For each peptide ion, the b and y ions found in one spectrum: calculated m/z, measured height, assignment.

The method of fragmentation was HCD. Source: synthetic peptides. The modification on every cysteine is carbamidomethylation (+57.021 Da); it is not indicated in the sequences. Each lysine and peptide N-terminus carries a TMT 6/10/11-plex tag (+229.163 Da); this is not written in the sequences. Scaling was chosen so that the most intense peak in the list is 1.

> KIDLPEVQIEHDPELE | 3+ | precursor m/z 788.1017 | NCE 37
148.06;0.06 y1
261.14;0.10 y2
294.22;0.04 b1 2+
350.76;0.03 b2 2+
390.19;0.01 y3
408.27;1.00 b3 2+
464.82;0.20 b4 2+
487.24;0.15 y4
513.34;0.06 b5 2+
577.86;0.57 b6 2+
587.43;0.06 b1
627.40;0.38 b7 2+
691.43;0.65 b8 2+
700.51;0.02 b2
739.33;0.02 y6
747.97;0.10 b9 2+
812.49;0.13 b10 2+
815.54;0.19 b3
928.62;0.09 b4
938.53;0.04 b12 2+
1154.72;0.05 b6
1253.79;0.04 b7
1381.85;0.03 b8

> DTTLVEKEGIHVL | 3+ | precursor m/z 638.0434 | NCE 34
132.10;0.03 y1
231.17;0.06 y2
345.20;0.08 b1
368.23;0.12 y3
446.24;0.01 b2
538.33;0.01 y5
547.29;0.07 b3
623.38;0.12 b7 2+
660.38;0.14 b4
687.90;0.15 b8 2+
716.41;0.84 b9 2+
759.45;0.40 b5
772.95;1.00 b10 2+
841.48;0.09 b11 2+
888.49;0.02 b6

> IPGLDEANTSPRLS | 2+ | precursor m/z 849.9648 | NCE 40
343.25;1.00 b1
375.24;0.01 y3
440.31;0.02 b2
472.29;0.22 y4
497.33;0.05 b3
559.32;0.11 y5
610.41;0.05 b4
660.37;0.08 y6
678.84;0.01 y13 2+
725.44;0.11 b5
740.90;0.02 b12 2+
774.41;0.06 y7
845.45;0.19 y8
854.48;0.06 b6
925.52;0.03 b7
974.49;0.31 y9
1039.56;0.02 b8
1089.52;0.06 y10
1202.60;0.02 y11
1259.62;0.06 y12
1356.68;0.41 y13

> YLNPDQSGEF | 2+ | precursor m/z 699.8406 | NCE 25
166.09;1.00 y1
295.13;0.22 y2
352.15;0.30 y3
439.18;0.05 y4
506.32;0.06 b2
620.36;0.57 b3
779.32;0.05 y7
832.44;0.17 b5
960.50;0.19 b6
1104.55;0.08 b8
1233.59;0.05 b9

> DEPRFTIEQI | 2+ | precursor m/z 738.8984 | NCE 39
132.10;0.11 y1
260.16;0.08 y2
345.20;0.97 b1
389.20;0.03 y3
437.73;0.03 b5 2+
474.24;1.00 b2
488.26;0.15 b6 2+
502.28;0.03 y8 2+
544.80;0.11 b7 2+
571.29;0.04 b3
609.32;0.64 b8 2+
673.35;0.34 b9 2+
727.39;0.05 b4
874.46;0.04 b5
906.50;0.02 y7
975.51;0.04 b6
1003.56;0.70 y8
1088.59;0.04 b7
1132.60;0.22 y9
1217.64;0.08 b8

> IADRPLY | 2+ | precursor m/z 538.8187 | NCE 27
182.08;0.19 y1
343.21;1.00 b4 2+
343.25;0.25 b1
392.22;0.38 y3
414.29;0.12 b2
448.28;0.75 b6 2+
529.32;0.94 b3
548.32;0.81 y4
663.35;0.06 y5
685.42;0.25 b4
734.38;0.25 y6

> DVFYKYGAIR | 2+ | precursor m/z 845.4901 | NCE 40
175.12;0.35 y1
288.20;0.04 y2
345.20;1.00 b1
359.24;0.03 y3
444.27;0.22 b2
550.33;0.02 y7 2+
556.33;0.04 b5 2+
579.32;0.07 y5
591.33;0.22 b3
623.86;0.07 y8 2+
637.86;0.03 b6 2+
666.37;0.12 b7 2+
673.40;0.20 y9 2+
701.89;0.10 b8 2+
754.40;0.10 b4
758.43;0.06 b9 2+
936.58;0.03 y6
1099.65;0.05 y7
1111.66;0.03 b5
1246.71;0.09 y8
1274.72;0.01 b6
1331.74;0.02 b7
1345.78;0.13 y9
1402.78;0.02 b8

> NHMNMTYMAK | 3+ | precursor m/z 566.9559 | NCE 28
241.14;0.03 b2 2+
289.68;0.05 y3 2+
306.66;0.08 b3 2+
344.21;0.02 b1
363.68;1.00 b4 2+
371.21;0.03 y4 2+
376.28;0.34 y1
421.74;0.01 y5 2+
429.20;0.44 b5 2+
447.31;0.93 y2
479.73;0.59 b6 2+
481.27;0.23 b2
561.26;0.37 b7 2+
578.35;0.85 y3
612.31;0.14 b3
626.78;0.07 b8 2+
662.30;0.03 b9 2+
726.36;0.09 b4
741.42;0.57 y4
842.46;0.24 y5
857.40;0.07 b5
958.44;0.06 b6
973.50;0.05 y6
1087.55;0.02 y7
1121.51;0.03 b7